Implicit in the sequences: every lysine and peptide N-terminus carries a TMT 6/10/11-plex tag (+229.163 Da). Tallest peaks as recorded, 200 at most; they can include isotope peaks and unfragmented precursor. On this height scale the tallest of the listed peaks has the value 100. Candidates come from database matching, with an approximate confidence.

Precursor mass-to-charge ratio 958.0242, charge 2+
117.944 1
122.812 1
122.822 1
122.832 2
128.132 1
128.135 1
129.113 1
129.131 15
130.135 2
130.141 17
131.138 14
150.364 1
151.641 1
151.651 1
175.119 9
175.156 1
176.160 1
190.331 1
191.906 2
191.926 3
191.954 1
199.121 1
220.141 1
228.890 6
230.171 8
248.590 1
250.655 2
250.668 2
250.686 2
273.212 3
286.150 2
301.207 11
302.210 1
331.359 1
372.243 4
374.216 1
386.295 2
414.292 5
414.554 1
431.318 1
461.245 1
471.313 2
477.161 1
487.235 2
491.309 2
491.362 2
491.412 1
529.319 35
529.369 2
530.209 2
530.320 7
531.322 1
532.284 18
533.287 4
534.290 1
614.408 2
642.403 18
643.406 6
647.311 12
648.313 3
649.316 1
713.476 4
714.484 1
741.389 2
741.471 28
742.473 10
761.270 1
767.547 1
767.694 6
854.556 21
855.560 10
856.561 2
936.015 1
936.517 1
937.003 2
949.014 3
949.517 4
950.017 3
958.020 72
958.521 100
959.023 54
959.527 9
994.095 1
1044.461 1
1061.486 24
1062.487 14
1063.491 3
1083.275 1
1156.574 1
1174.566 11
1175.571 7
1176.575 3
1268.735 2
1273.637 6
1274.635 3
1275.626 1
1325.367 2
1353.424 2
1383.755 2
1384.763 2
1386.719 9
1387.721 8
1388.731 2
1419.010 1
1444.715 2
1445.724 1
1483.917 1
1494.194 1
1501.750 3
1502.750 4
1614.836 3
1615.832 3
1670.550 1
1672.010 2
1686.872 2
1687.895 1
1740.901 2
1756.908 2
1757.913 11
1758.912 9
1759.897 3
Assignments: 175.119 is y1 +R, 374.216 is y3 +AQ, 461.245 is y4 +S, 532.284 is y5 +A, 647.311 is y6 +D, 1061.486 is y10, 1174.566 is y11 +L, 1273.637 is y12 +V, 1386.719 is y13 +L, 1501.750 is y14 +D, 1614.836 is y15 +L, 301.207 is b1 +A, 414.292 is b2 +L, 529.319 is b3 +D, 642.403 is b4 +L, 741.471 is b5 +V, 854.556 is b6 +L, 1268.735 is b10, 1383.755 is b11 +D, 286.150 is y2-NH3, 1044.461 is y10-NH3, 273.212 is a1, 386.295 is a2, 614.408 is a4, 713.476 is a5, 949.014 is parent-H2O^2+, 958.020 is parent^2+, 530.209 is int. PTTDD, 129.113 is immonium R, 230.171 is cleaved tag, 128.132 is reporter, 128.135 is reporter, 129.131 is reporter, 130.135 is reporter, 130.141 is reporter, 131.138 is reporter, 302.210 is b1 M+1, 530.320 is b3 M+1, 531.322 is b3 M+2, 533.287 is y5 M+1, 534.290 is y5 M+2, 643.406 is b4 M+1, 648.313 is y6 M+1, 649.316 is y6 M+2, 714.484 is a5 M+1, 742.473 is b5 M+1, 855.560 is b6 M+1, 856.561 is b6 M+2, 949.517 is parent-H2O^2+ M+1, 950.017 is parent-H2O^2+ M+2, 958.521 is parent^2+ M+1, 959.023 is parent^2+ M+2, 959.527 is parent^2+ M+3, 1062.487 is y10 M+1, 1063.491 is y10 M+2, 1175.571 is y11 M+1, 1176.575 is y11 M+2, 1274.635 is y12 M+1, 1384.763 is b11 M+1, 1387.721 is y13 M+1, 1388.731 is y13 M+2, 1502.750 is y14 M+1, 1615.832 is y15 M+1
Proposed sequence: ALDLVLPTTDDASAQR
Reliability: 99%
Could also be: none close
Modified residues: only the fixed ones
Calculated mass: 1914.0261 Da
Matched intensity: 84%
Cleavages seen: 11 of 15
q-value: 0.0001
Measured neutral mass: 1914.034 Da
Stretches of unproven order: P7-D10, A14-Q15

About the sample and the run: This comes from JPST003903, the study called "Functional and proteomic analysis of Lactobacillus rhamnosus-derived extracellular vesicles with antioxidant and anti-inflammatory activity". Origin (species): Lacticaseibacillus rhamnosus. Digestion: trypsin. Fragment ions were generated by HCD.